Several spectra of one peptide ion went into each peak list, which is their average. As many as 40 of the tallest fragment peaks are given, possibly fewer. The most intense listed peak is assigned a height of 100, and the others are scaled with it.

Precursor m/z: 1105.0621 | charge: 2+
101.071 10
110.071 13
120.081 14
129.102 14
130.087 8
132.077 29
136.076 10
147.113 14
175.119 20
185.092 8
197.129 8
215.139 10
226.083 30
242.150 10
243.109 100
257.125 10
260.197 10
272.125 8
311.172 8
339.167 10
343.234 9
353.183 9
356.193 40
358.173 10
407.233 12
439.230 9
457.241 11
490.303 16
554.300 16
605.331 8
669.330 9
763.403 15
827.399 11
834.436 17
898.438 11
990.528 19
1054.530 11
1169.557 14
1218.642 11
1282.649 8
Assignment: NQLTTQQLIN(+0.98)GVAGTDFM(+15.99)LK (near certain, 99%)
Theoretical neutral mass: 2208.1096 Da; Share of listed intensity explained: 83%; Protein: Periplasmic chaperone PpiD (ppiD, P0ADY1); Protein positions: 158-177
What each peak is: [(243.109, "b2+"), (356.193, "b3+"), (226.083, "b2-NH3+"), (990.528, "y10-CH4SO+"), (834.436, "y8-CH4SO+"), (490.303, "y4-CH4SO+"), (554.300, "y4+"), (763.403, "y7-CH4SO+"), (129.102, "y1-H2O+"), (147.113, "y1+"), (1169.557, "y11+"), (120.081, "immonium F"), (407.233, "y3+"), (457.241, "b4+"), (827.399, "y7+"), (1054.530, "y10+"), (898.438, "y8+"), (1218.642, "y12-CH4SO+"), (260.197, "y2+"), (101.071, "immonium Q"), (339.167, "b3-NH3+"), (215.139, "LT internal"), (242.150, "QL internal"), (257.125, "QQ internal"), (358.173, "TQQ internal"), (439.230, "b4-H2O+"), (343.234, "y3-CH4SO+"), (669.330, "y5+"), (605.331, "y5-CH4SO+"), (197.129, "LT-H2O internal"), (130.087, "y1-NH3+"), (272.125, "N(+0.98)GV internal")]

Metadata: Species: Escherichia coli. Fragmentation was done with HCD.